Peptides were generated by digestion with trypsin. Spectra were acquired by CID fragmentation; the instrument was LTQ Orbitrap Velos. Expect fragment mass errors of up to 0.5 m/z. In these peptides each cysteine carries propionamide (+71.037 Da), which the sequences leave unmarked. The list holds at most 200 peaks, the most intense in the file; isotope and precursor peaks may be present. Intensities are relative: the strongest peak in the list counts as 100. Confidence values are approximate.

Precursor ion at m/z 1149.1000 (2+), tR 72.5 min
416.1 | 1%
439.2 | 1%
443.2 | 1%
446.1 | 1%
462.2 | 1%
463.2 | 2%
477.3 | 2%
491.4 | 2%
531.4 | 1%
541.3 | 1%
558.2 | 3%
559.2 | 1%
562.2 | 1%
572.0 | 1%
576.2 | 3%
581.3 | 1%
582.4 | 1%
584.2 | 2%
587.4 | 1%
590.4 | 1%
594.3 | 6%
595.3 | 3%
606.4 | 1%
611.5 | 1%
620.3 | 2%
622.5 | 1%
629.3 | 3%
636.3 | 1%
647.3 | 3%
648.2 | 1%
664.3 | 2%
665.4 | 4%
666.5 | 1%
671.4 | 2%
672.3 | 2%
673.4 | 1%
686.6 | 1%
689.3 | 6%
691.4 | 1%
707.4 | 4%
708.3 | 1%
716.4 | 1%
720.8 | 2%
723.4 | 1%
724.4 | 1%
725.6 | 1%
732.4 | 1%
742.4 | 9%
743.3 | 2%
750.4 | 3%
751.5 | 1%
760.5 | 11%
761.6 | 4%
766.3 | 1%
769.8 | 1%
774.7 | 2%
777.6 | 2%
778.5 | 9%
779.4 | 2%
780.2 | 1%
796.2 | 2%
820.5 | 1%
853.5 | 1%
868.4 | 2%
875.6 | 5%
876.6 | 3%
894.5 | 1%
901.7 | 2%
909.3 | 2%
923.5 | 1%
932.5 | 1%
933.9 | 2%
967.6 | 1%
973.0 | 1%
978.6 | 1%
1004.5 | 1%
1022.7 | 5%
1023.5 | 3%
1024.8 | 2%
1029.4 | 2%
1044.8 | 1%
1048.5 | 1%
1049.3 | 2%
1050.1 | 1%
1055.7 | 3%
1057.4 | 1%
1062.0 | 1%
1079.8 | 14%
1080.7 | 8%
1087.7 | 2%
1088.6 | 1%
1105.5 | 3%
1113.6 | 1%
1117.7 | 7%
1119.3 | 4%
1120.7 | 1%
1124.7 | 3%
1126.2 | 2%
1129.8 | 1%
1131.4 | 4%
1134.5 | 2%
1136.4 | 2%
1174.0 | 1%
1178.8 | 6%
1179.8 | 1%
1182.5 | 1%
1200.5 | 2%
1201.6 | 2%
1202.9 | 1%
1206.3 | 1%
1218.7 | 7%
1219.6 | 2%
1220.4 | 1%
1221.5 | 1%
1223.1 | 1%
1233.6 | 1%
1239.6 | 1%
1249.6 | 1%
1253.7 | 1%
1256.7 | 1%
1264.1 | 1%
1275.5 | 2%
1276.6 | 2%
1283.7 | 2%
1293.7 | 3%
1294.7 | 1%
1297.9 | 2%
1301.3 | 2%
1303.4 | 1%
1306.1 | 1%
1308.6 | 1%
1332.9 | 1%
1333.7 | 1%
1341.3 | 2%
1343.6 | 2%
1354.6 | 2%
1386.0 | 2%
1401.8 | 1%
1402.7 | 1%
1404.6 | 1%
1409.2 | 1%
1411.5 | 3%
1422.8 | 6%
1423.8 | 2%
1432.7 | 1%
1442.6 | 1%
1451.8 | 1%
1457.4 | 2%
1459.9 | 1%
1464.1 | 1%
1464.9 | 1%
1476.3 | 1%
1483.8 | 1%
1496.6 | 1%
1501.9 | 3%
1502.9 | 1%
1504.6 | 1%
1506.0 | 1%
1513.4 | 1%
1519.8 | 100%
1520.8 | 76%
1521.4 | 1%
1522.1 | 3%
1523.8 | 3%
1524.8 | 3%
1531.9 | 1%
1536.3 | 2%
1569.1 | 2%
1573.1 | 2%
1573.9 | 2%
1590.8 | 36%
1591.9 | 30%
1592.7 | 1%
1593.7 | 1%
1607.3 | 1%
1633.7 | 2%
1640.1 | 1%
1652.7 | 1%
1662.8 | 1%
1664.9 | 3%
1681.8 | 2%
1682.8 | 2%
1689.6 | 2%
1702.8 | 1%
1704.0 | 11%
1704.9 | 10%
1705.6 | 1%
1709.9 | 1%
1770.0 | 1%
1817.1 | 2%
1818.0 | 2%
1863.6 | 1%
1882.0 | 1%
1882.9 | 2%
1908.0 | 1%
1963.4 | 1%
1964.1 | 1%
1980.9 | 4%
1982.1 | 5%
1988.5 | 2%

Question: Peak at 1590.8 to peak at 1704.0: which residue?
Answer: The spacing comes out at 113.2. That corresponds to leucine or isoleucine (L/I), residue mass 113.1.

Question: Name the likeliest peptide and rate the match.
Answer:
1. STYEIIAPEDVGFTGTSLVLGK (0.99)

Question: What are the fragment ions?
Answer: 463.2 b4-H2O, 576.2 b5-H2O, 594.3 b5, 689.3 b6-H2O, 707.4 b6, 708.3 b6 13C, 750.4 a7, 760.5 b7-H2O or y15^2+, 778.5 b7, 779.4 b7 13C, 1022.7 y10, 1023.5 y10 13C, 1079.8 y11, 1080.7 y11 13C, 1178.8 y12, 1179.8 y12 13C, 1200.5 b11-H2O, 1218.7 b11, 1219.6 b11 13C, 1293.7 y13, 1294.7 y13 13C, 1501.9 y15-H2O, 1502.9 y15-H2O 13C, 1519.8 y15, 1520.8 y15 13C, 1523.8 b14, 1524.8 b14 13C, 1590.8 y16, 1591.9 y16 13C, 1681.8 b16, 1682.8 b16 13C, 1704.0 y17, 1704.9 y17 13C, 1980.9 b19, 1982.1 b19 13C